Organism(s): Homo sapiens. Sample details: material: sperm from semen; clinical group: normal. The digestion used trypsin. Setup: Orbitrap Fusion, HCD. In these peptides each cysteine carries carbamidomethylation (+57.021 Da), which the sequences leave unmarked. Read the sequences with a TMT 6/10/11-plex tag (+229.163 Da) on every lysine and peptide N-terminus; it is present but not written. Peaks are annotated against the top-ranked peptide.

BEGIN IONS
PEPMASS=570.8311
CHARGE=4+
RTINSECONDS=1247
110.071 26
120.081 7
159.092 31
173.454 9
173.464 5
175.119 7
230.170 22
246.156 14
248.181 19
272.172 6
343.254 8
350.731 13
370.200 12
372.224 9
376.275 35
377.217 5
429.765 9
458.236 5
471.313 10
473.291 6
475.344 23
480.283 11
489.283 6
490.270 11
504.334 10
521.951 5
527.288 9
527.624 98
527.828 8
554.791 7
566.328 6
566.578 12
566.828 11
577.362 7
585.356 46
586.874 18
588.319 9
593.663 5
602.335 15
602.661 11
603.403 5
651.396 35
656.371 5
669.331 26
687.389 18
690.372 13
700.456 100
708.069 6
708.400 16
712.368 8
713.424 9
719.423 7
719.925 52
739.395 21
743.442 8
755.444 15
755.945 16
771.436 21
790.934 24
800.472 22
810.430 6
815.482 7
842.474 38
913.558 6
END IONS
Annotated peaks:
ion	m/z
y1	376.275
y2	475.344
y3	603.403
y4	700.456
y4++	350.731
y5	815.482
y6++	586.874
y7++	651.396
y8++	719.925
y8+++	480.283
y9++	755.444
b1	343.254
b2	471.313
b3	585.356
b4	771.436
b5	842.474
b6++	490.270
b7++	554.791
b8+++	489.283
b9++	790.934
b9+++	527.624
b11+++	602.661
a4	743.442
prec-H2O++++	566.328
prec-NH3++++	566.578
int KD	473.291
int EKD	602.335
int HEKD	739.395
Imm-H	110.071
Imm-W	159.092
tag ion	230.170
prec-NH3++++ isotope	566.828
y9++ isotope	755.945
Assignment: LQNWAHEKDPQVK
Confidence: 0.99
Monoisotopic mass: 2279.2995 Da; Precursor mass error: -1.8 ppm; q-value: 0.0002; Protein's organism: Homo sapiens; Order not fixed by the main ion series: none